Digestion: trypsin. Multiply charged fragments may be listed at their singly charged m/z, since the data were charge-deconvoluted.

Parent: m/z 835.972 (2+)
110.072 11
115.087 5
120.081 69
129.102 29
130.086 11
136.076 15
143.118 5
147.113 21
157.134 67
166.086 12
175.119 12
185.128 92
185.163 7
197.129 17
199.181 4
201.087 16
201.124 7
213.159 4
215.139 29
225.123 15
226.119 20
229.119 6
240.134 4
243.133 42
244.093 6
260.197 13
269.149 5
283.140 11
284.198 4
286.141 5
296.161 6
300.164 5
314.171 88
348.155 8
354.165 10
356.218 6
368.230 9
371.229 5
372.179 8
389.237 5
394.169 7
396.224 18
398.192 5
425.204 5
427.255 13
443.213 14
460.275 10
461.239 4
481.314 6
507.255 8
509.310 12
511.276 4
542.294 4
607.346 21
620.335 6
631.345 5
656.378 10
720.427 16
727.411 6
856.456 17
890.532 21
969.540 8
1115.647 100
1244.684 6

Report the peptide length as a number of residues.
The peptide is 15 residues long.

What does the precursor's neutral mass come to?
That works out to 1669.929 Da: (m/z − 1.00728) × 2.

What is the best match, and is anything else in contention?
ALELEPQGLLFAEIK, 99%

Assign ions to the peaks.
120.081 imm. F; 129.102 y1-H2O+; 130.086 y1-NH3+; 147.113 y1+; 157.134 a2+; 185.128 b2+; 201.087 internal AE; 215.139 internal LE-CO; 225.123 internal LE-H2O; 226.119 internal PQ; 243.133 internal LE; 260.197 y2+; 283.140 internal PQG; 284.198 internal GLL; 296.161 b3-H2O+; 314.171 b3+; 348.155 internal FAE; 354.165 internal ELE-H2O; 356.218 internal LEL; 371.229 y3-H2O+; 372.179 internal ELE; 389.237 y3+; 396.224 internal PQGL; 427.255 b4+; 460.275 y4+; 461.239 internal LFAE; 509.310 internal PQGLL; 607.346 y5+; 656.378 internal PQGLLF; 720.427 y6+; 890.532 y8+; 1115.647 y10+; 1244.684 y11+